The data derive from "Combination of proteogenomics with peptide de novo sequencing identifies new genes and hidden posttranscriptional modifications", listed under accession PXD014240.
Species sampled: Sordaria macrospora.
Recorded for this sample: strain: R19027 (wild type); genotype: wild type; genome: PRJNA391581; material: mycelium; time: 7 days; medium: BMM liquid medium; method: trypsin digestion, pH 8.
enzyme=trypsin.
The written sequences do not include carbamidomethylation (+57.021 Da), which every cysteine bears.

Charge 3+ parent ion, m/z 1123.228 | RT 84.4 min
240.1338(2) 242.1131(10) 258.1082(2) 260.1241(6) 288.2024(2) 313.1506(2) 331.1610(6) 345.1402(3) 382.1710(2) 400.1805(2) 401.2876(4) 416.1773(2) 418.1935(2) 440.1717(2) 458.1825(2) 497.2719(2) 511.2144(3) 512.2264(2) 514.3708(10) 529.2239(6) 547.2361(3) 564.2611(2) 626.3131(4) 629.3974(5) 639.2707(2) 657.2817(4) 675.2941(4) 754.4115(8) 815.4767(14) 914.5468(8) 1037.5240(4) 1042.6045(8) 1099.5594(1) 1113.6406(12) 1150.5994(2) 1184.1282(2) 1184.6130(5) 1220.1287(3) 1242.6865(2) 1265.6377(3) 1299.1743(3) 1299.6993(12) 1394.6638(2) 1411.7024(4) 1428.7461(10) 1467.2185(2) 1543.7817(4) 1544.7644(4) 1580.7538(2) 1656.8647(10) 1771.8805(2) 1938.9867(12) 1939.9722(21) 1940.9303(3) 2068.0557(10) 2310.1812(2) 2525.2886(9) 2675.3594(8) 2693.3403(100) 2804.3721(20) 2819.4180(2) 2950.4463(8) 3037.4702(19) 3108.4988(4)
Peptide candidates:
1. STAASEQPASAGLEKPADLDEGEAQVWDILIR (99%)
PTMs: none
Explained intensity: 47%
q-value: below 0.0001
Taxon: Sordaria macrospora
Precursor neutral mass: 3366.662 Da
Peptide ends: one end was not made by the enzyme
Order taken from the database: S1-A3, P8-A9, S10-G12, L13-E14, P16-A17, I31-R32
Peak assignments:
240.1338(2) [n/a] 242.1131(10) [b3-H2O] 258.1082(2) [int. EQ] 260.1241(6) [b3] 288.2024(2) [y2] 313.1506(2) [b4-H2O] 331.1610(6) [b4] 345.1402(3) [int. SEQ] 382.1710(2) [n/a] 400.1805(2) [b5-H2O] 401.2876(4) [y3] 416.1773(2) [int. ASEQ] 418.1935(2) [b5] 440.1717(2) [n/a] 458.1825(2) [n/a] 497.2719(2) [int. PASAGL] 511.2144(3) [n/a] 512.2264(2) [n/a] 514.3708(10) [y4] 529.2239(6) [b6-H2O] 547.2361(3) [b6] 564.2611(2) [n/a] 626.3131(4) [n/a] 629.3974(5) [y5] 639.2707(2) [n/a] 657.2817(4) [b7-H2O] 675.2941(4) [b7] 754.4115(8) [n/a] 815.4767(14) [y6] 914.5468(8) [y7] 1037.5240(4) [n/a] 1042.6045(8) [y8] 1099.5594(1) [n/a] 1113.6406(12) [y9] 1150.5994(2) [n/a] 1184.1282(2) [n/a] 1184.6130(5) [n/a] 1220.1287(3) [n/a] 1242.6865(2) [y10] 1265.6377(3) [n/a] 1299.1743(3) [n/a] 1299.6993(12) [y11] 1394.6638(2) [n/a] 1411.7024(4) [n/a] 1428.7461(10) [y12] 1467.2185(2) [y27-NH3^2] 1543.7817(4) [y13] 1544.7644(4) [n/a] 1580.7538(2) [n/a] 1656.8647(10) [y14] 1771.8805(2) [y15] 1938.9867(12) [n/a] 1939.9722(21) [y17] 1940.9303(3) [n/a] 2068.0557(10) [y18] 2310.1812(2) [y20] 2525.2886(9) [y23] 2675.3594(8) [y25-H2O] 2693.3403(100) [n/a] 2804.3721(20) [n/a] 2819.4180(2) [n/a] 2950.4463(8) [n/a] 3037.4702(19) [n/a] 3108.4988(4) [n/a]